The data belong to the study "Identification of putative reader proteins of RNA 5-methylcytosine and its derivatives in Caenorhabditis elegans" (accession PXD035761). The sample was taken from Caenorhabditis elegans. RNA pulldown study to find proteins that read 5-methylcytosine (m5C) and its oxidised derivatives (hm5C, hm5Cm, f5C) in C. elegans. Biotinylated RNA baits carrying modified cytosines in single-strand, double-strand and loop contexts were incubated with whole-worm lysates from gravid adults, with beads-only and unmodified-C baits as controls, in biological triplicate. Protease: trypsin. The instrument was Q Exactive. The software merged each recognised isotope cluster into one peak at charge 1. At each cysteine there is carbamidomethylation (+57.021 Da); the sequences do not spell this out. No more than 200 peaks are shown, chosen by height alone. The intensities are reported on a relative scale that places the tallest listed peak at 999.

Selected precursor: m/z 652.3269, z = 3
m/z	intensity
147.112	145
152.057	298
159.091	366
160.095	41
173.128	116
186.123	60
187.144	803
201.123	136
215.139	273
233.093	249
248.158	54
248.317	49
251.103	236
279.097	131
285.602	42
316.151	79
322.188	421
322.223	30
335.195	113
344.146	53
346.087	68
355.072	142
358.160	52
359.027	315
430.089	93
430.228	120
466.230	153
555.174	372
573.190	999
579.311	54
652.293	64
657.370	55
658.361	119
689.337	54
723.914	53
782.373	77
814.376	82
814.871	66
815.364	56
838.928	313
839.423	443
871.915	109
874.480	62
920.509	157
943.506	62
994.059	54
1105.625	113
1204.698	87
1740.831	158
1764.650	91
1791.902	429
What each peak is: 839.42 y(15) 2+ isotope, 1791.90 y(16), 159.09 y(3)-H2O 2+, 838.93 y(15) 2+, 251.10 a(2), 920.51 y(8), 466.23 y(4), 147.11 y(1), 279.10 b(2), 658.36 y(12)-H2O 2+, 1105.63 y(10), 335.20 y(3), 1204.70 y(11), 346.09 internal DDD, 248.16 y(2), 579.31 y(5), 344.15 internal DDI, 723.91 y(13) 2+, 358.16 internal DIE
Candidate peptides:
1. YDDDIEVGKEIVIMSTK (0.99)
Modifications: none
Theoretical neutral mass: 1953.9605 Da
Precursor error: -0.8 ppm
Explained intensity: 36%
Residues the ladder does not order: I5-E6, G8-K9, E10-V12